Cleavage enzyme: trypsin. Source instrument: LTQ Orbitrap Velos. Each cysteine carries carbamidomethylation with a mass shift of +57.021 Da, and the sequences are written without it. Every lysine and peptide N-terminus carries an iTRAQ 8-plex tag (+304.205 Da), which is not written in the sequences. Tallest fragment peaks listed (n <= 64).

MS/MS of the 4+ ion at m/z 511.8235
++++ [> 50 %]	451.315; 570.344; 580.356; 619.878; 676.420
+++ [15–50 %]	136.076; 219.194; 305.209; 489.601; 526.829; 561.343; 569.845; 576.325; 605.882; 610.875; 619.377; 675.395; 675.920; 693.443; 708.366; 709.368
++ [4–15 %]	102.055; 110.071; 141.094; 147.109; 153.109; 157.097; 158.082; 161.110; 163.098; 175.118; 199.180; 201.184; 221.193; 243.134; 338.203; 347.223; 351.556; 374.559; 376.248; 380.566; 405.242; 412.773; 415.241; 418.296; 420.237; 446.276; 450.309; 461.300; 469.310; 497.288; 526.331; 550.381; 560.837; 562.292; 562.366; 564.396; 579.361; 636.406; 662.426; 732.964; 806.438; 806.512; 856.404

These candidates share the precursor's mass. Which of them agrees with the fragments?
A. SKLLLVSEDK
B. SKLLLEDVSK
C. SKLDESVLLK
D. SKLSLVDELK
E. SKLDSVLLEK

E, sequence SKLDSVLLEK.

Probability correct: 99%
Peak annotations: {"451.315": "y(1)", "580.356": "y(2)", "693.443": "y(3)", "347.223": "y(3)^2", "610.875": "y(8)^2", "412.773": "b(2)^2", "469.310": "b(3)^2", "526.829": "b(4)^2", "570.344": "b(5)^2", "619.878": "b(6)^2", "676.420": "b(7)^2", "732.964": "b(8)^2", "561.343": "b(5)-H2O^2", "243.134": "internal-LE", "102.055": "Imm-E", "305.209": "tag ion"}